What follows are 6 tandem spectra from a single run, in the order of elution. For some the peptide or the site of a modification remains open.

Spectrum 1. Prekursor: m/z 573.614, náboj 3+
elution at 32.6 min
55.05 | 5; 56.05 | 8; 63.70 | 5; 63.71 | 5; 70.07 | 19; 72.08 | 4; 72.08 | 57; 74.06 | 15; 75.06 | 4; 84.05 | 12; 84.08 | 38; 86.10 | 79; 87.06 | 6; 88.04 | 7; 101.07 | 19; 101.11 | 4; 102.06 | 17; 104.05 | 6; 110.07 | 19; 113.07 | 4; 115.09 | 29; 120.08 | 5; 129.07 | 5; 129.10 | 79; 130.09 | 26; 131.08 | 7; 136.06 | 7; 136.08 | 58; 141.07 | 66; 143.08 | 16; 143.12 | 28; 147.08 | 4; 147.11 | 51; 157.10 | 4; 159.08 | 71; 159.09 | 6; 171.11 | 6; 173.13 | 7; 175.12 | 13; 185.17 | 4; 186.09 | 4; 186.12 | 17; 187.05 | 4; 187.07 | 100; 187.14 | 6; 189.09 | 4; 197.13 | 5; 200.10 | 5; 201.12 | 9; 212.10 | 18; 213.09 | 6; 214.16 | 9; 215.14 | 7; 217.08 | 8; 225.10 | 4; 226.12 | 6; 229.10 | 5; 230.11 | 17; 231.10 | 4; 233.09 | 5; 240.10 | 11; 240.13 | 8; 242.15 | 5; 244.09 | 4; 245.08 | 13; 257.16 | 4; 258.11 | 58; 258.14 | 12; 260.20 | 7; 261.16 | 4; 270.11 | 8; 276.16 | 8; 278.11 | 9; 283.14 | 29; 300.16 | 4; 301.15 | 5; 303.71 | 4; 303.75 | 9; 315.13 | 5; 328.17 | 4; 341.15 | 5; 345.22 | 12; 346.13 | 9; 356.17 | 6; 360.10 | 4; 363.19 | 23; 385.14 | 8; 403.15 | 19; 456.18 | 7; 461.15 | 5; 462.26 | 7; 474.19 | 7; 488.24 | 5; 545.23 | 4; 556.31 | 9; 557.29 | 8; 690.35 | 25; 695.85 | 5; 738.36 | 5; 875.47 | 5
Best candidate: ADAAGTEDIGKPMVSEK
Probability correct: 0.99
Modifications: none; Formula: C71H119N19O28S; Calculated monoisotopic mass: 1717.8193 Da; Cleavages seen: 9 of 16; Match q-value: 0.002
Ion assignments: {"y1 +K": 147.11, "y1^2": 74.06, "y2 +E": 276.16, "y3 +S": 363.19, "y4 +V": 462.26, "y6 +PM": 690.35, "y8 +GK": 875.47, "y13^2": 695.85, "b2 +AD": 187.07, "b3 +A": 258.11, "y1-H2O": 129.10, "y1-NH3": 130.09, "y2-H2O": 258.14, "b3-H2O": 240.10, "a2": 159.08, "a3": 230.11, "int(AG-CO)": 101.07, "int(AA-CO)": 115.09, "int(AG)": 129.07, "int(AA)": 143.08, "int(IG-CO)": 143.12, "int(IG)": 171.11, "int(GK)": 186.12, "int(SE-CO)": 189.09, "int(AAG)": 200.10, "int(TE-H2O)": 213.09, "int(SE)": 217.08, "int(PM)": 229.10, "int(TE)": 231.10, "int(ED)": 245.08, "int(AAGT)": 301.15, "int(DAAG)": 315.13, "int(TED)": 346.13, "int(GTED)": 403.15, "immonium P": 70.07, "immonium V": 72.08, "immonium E-H2O": 84.05, "immonium K-NH3": 84.08, "immonium L/I": 86.10, "immonium D": 88.04, "immonium K": 101.11, "immonium E": 102.06, "immonium M": 104.05}

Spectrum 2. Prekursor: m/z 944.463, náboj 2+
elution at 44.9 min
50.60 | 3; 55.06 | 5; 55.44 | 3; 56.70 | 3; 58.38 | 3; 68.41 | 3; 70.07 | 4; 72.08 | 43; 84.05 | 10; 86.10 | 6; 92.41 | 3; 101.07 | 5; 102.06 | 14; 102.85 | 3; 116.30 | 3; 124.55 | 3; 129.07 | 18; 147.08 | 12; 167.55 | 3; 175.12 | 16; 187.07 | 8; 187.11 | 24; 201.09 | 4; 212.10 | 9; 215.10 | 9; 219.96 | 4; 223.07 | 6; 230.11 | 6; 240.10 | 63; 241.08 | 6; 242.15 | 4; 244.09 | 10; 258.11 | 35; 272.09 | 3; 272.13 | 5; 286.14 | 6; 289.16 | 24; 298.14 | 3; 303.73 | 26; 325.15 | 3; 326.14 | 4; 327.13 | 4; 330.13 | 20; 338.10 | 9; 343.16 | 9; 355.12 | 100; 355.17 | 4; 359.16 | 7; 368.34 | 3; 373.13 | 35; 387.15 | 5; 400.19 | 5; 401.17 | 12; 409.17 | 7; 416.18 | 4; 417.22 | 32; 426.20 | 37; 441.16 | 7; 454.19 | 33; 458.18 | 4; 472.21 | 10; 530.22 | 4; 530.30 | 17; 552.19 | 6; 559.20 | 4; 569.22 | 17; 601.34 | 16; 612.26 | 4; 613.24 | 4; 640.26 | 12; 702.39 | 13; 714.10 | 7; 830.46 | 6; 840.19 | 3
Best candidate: EQDVDAATGGIQTALQNR with an M+1 precursor
Probability correct: 0.99
Modifications: none; Formula: C76H127N25O31; Calculated monoisotopic mass: 1885.9130 Da; Cleavages seen: 10 of 17; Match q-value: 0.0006
Ion assignments: {"y1 +R": 175.12, "y2 +N": 289.16, "y3 +Q": 417.22, "y4 +L": 530.30, "y5 +A": 601.34, "y6 +T": 702.39, "y7 +Q": 830.46, "b2 +EQ": 258.11, "b3 +D": 373.13, "b4 +V": 472.21, "y2-NH3": 272.13, "y3-NH3": 400.19, "b2-H2O": 240.10, "b2-NH3": 241.08, "b3-H2O": 355.12, "b4-H2O": 454.19, "b5-H2O": 569.22, "b6-H2O": 640.26, "a1": 102.06, "a2": 230.11, "int(DA)": 187.07, "int(DV-CO)": 187.11, "int(DV)": 215.10, "int(IQ)": 242.15, "int(QD)": 244.09, "int(VDA)": 286.14, "int(DVD)": 330.13, "int(QDV)": 343.16, "int(DAAT)": 359.16, "int(DVDA)": 401.17, "immonium V": 72.08, "immonium E-H2O": 84.05, "immonium L/I": 86.10, "immonium Q": 101.07}

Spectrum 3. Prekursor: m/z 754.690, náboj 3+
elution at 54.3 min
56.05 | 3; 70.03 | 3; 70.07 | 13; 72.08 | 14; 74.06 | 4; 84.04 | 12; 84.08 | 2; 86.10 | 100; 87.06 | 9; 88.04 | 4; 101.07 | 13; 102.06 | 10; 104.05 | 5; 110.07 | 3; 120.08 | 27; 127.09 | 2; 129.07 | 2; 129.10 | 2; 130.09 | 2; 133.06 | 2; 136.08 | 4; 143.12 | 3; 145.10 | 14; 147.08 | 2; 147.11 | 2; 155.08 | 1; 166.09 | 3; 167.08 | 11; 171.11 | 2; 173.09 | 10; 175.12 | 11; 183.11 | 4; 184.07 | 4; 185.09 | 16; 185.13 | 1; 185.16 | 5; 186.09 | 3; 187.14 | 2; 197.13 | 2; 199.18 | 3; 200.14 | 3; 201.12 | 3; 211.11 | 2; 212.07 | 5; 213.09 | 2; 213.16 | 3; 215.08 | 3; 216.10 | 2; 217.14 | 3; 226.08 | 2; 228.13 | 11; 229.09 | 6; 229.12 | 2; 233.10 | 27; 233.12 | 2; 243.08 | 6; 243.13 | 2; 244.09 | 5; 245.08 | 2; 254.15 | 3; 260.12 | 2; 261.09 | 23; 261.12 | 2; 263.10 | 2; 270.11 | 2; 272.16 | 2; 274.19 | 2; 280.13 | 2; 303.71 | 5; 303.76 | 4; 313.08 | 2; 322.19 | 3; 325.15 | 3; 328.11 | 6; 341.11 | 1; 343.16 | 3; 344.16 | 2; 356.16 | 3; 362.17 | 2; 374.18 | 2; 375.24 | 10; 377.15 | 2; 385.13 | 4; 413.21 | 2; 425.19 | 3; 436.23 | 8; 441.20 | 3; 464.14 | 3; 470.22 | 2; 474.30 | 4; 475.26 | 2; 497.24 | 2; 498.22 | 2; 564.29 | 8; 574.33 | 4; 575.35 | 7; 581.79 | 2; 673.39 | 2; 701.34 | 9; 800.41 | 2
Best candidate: EMLNNGPDDLFSQVHQNFR with an M+1 precursor
Probability correct: 0.90
Next best: EMLNN(deam)GPDDLFSQVHQNFR (0.05)
The extra dalton could be deamidation or an isotope peak.
Modifications: none; Formula: C97H145N29O32S; Calculated monoisotopic mass: 2260.0331 Da; Cleavages seen: 9 of 18; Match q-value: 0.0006
Ion assignments under the best match: {"y1 +R": 175.12, "y2 +F": 322.19, "y3 +N": 436.23, "y4 +Q": 564.29, "y5 +H": 701.34, "y6 +V": 800.41, "y9^2 +FSQ": 581.79, "b2 +EM": 261.09, "b3 +L": 374.18, "b2-H2O": 243.08, "b3-H2O": 356.16, "a1": 102.06, "a2": 233.10, "int(GP-CO)": 127.09, "int(GP)": 155.08, "int(PD-CO)": 185.09, "int(LN-CO)": 200.14, "int(DL-CO)": 201.12, "int(PD)": 213.09, "int(SQ)": 216.10, "int(LN)": 228.13, "int(NN)": 229.09, "int(DL)": 229.12, "int(GPD)": 270.11, "int(PDD)": 328.11, "int(GPDD)": 385.13, "int(PDDL)": 441.20, "immonium P": 70.07, "immonium V": 72.08, "immonium E-H2O": 84.04, "immonium L/I": 86.10, "immonium N": 87.06, "immonium D": 88.04, "immonium Q": 101.07, "immonium M": 104.05, "immonium H": 110.07, "immonium F": 120.08}

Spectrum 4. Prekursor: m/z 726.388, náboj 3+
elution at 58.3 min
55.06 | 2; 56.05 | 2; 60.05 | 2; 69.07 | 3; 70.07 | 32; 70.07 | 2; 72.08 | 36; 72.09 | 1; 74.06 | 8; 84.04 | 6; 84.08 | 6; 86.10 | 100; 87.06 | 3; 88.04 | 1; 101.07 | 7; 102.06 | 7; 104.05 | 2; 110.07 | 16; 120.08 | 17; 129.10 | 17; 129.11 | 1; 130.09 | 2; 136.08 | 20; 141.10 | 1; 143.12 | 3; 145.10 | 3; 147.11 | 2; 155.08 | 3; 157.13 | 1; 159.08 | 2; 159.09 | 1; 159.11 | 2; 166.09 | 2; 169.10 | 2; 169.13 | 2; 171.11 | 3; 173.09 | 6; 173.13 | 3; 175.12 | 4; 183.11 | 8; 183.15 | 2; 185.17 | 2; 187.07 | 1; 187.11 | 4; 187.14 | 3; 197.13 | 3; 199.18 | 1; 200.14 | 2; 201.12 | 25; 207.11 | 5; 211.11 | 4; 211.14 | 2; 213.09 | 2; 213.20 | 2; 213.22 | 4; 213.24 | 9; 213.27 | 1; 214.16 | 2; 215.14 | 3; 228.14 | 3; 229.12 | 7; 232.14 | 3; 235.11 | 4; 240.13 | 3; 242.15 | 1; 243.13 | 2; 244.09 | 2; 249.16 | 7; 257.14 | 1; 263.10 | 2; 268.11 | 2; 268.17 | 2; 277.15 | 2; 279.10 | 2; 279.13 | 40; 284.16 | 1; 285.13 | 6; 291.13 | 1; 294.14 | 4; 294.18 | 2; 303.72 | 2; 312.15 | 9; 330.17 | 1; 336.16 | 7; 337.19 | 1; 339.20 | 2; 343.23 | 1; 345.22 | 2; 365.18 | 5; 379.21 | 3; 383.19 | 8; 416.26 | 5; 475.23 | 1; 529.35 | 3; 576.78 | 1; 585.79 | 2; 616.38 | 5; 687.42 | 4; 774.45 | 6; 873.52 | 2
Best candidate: IQHYQ(deam)YLEGGIVSASIALGR with an M+1 precursor
Probability correct: 0.55
Next best: IQHYQYLEGGIVSASIALGR with an M+2 precursor (0.25); something unlisted (0.20)
The extra dalton could be deamidation or an isotope peak.
Ion assignments under the best match: {"y1 +R": 175.12, "y2 +G": 232.14, "y3 +L": 345.22, "y4 +A": 416.26, "y5 +I": 529.35, "y6 +S": 616.38, "y7 +A": 687.42, "y8 +S": 774.45, "y9 +V": 873.52, "b2 +IQ": 242.15, "b3 +H": 379.21, "b5^2 +YQ(deam)": 336.16, "a2": 214.16, "int(GGI)": 228.14, "int(EGG)": 244.09, "immonium S": 60.05, "immonium V": 72.08, "immonium E-H2O": 84.04, "immonium L/I": 86.10, "immonium Q": 101.07, "immonium E": 102.06, "immonium H": 110.07, "immonium R": 129.11, "immonium Y": 136.08}

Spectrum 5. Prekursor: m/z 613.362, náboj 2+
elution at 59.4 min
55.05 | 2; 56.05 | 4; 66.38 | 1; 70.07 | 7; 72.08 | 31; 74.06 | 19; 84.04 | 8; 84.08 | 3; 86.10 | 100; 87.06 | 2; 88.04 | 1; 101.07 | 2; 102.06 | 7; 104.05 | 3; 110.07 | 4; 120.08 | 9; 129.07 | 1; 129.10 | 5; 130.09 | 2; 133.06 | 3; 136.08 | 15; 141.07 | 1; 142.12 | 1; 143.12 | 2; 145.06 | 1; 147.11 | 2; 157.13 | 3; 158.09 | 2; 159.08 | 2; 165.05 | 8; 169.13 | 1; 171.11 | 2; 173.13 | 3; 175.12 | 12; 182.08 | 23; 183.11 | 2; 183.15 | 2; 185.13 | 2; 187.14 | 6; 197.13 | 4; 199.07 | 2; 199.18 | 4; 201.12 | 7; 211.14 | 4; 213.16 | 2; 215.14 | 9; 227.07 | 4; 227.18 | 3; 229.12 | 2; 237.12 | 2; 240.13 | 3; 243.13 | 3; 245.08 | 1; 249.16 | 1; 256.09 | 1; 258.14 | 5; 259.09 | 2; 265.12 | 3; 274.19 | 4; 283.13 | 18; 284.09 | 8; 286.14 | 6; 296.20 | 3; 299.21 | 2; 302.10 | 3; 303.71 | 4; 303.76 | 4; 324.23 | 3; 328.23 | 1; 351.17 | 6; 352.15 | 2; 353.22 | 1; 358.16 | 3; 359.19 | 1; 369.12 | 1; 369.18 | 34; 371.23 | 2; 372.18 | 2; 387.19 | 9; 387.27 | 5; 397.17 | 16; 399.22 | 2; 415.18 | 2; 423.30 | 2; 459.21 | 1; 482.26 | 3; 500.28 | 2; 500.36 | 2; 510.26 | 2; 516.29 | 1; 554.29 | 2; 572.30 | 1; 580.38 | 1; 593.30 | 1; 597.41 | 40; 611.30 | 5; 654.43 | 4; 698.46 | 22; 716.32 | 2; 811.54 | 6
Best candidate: EN(deam)GLLTPIIVR
Probability correct: 0.98
Modifications: deamidation on N2; Formula: C55H96N14O17; Calculated monoisotopic mass: 1224.7078 Da; Cleavages seen: 9 of 10; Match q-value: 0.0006; From protein: Chromosome segregation DNA-binding protein (FTRO_0120090, A0A3F3HI76); Protein's organism: Fructobacillus tropaeoli
Ion assignments: {"y1 +R": 175.12, "y2 +V": 274.19, "y3 +I": 387.27, "y4 +I": 500.36, "y5 +P": 597.41, "y5^2": 299.21, "y6 +T": 698.46, "y7 +L": 811.54, "b2 +EN(deam)": 245.08, "b3 +G": 302.10, "b4 +L": 415.18, "y1-NH3": 158.09, "y5-NH3": 580.38, "b2-H2O": 227.07, "b3-H2O": 284.09, "b4-H2O": 397.17, "b5-H2O": 510.26, "b6-H2O": 611.30, "a1": 102.06, "a4": 387.19, "int(GL-CO)": 143.12, "int(GL)": 171.11, "int(PI-CO)": 183.15, "int(LT-CO)": 187.14, "int(LT-H2O)": 197.13, "int(LL-CO)": 199.18, "int(PI)": 211.14, "int(IV)": 213.16, "int(LT)": 215.14, "int(LL)": 227.18, "int(N(deam)GL)": 286.14, "int(PII)": 324.23, "int(N(deam)GLL)": 399.22, "immonium P": 70.07, "immonium V": 72.08, "immonium T": 74.06, "immonium E-H2O": 84.04, "immonium L/I": 86.10}

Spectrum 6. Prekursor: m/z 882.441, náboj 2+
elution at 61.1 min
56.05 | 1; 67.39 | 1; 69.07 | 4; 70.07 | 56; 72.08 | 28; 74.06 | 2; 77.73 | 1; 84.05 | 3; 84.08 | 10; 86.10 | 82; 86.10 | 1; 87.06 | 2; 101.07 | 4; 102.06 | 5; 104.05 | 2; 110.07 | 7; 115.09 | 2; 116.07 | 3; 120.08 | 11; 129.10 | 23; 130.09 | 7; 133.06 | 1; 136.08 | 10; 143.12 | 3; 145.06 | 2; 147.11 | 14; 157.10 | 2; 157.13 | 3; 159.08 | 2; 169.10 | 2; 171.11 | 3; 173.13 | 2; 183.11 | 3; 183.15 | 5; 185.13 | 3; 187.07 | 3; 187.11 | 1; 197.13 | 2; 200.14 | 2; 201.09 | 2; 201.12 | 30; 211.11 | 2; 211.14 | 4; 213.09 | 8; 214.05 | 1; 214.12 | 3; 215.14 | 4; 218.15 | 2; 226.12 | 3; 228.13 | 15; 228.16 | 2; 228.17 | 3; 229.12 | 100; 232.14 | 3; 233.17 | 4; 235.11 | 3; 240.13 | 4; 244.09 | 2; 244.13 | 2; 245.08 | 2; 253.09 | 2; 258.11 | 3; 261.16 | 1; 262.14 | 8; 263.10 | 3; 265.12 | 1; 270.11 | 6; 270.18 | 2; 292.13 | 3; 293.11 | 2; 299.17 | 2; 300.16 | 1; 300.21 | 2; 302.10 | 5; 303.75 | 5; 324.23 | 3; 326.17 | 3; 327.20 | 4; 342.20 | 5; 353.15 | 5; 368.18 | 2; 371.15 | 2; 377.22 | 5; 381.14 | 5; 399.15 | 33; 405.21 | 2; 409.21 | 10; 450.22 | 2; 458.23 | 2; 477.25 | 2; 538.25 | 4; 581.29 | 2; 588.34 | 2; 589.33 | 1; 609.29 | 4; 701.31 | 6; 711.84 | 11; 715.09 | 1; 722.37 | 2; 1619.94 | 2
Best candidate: VEIPN(deam)GEPIIYEFDK
Probability correct: 0.90
Modifications: deamidation on N5; Formula: C82H122N16O27; Calculated monoisotopic mass: 1762.8665 Da; Cleavages seen: 7 of 14; From protein: 2,3-bisphosphoglycerate-dependent phosphoglycerate mutase (gpmA, A0A3F3H1I0); Protein's organism: Fructobacillus tropaeoli
Ion assignments: {"y1 +K": 147.11, "y2 +D": 262.14, "y3 +F": 409.21, "y4 +E": 538.25, "y5 +Y": 701.31, "y12^2": 711.84, "b2 +VE": 229.12, "b3 +I": 342.20, "y1-H2O": 129.10, "y1-NH3": 130.09, "b2-H2O": 211.11, "a2": 201.12, "int(GE-CO)": 159.08, "int(IP-CO)": 183.15, "int(GE)": 187.07, "int(IP)": 211.14, "int(PN(deam))": 213.09, "int(FD-CO)": 235.11, "int(FD)": 263.10, "int(YE-CO)": 265.12, "int(PN(deam)G)": 270.11, "int(YE)": 293.11, "int(N(deam)GE)": 302.10, "int(PII)": 324.23, "int(IPN(deam))": 326.17, "int(PN(deam)GE)": 399.15, "int(PN(deam)GEPI)": 609.29, "immonium P": 70.07, "immonium V": 72.08, "immonium E-H2O": 84.05, "immonium K-NH3": 84.08, "immonium L/I": 86.10, "immonium E": 102.06, "immonium F": 120.08, "immonium Y": 136.08}

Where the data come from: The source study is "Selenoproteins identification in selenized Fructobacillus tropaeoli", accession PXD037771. In terms of species, the sample is from Fructobacillus tropaeoli. Cell-free extract separated by SEC (Superdex 200) with ICP-MS detection of Se; main peak collected, reduced (DTT), alkylated (iodoacetamide), trypsin digested on filter; nanoLC C18 90 min gradient, Q Exactive HF MS/MS. Digestion of the proteins employed trypsin. Peptides were fragmented with HCD and the spectra were recorded on Q Exactive HF.